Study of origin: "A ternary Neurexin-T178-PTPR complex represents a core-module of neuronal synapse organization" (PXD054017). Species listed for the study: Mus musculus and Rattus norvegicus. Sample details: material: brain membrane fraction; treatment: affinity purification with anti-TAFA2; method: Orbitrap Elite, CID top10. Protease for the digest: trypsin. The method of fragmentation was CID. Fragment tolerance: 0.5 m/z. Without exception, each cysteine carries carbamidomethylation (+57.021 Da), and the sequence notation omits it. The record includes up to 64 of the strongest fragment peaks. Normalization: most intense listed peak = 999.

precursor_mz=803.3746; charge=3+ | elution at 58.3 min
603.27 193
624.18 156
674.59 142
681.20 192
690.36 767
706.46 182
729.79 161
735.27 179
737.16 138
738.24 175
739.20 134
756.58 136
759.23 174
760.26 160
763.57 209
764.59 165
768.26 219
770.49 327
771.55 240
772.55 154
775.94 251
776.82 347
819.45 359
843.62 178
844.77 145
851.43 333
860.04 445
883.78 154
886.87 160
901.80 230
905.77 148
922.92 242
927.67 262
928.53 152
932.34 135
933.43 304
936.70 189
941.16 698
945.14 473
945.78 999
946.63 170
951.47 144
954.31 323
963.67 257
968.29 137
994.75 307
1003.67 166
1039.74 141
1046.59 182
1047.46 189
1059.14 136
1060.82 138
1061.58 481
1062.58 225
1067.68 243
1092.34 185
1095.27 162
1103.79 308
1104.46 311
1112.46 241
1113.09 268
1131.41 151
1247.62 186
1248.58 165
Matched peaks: 603.27 [y5] | 690.36 [y6 +S] | 819.45 [y7 +E] | 933.43 [y8 +N] | 1047.46 [y9 +N] | 674.59 [y11^2 +WN] | 941.16 [y15^2] | 1112.46 [y18^2 +N[+0.9840]DL] | 1061.58 [b9] | 1247.62 [b10 +W] | 738.24 [b12^2 +NN] | 860.04 [b14^2 +NE] | 954.31 [b16^2 +ST] | 1003.67 [b17^2 +V] | 1067.68 [b18^2 +Q] | 1131.41 [b19^2 +Q] | 945.14 [b16-18^2] | 1062.58 [b9 M+1] | 1248.58 [b10 M+1]
Best hit: AIN[+0.9840]DLDRDFWNNNESTVQQK (0.80); else AINDLDRDFWN[+0.9840]NNESTVQQK (0.05); else something else (0.15)
Positional isomers that this scan does not fully resolve.
Measured neutral mass: 2407.102 Da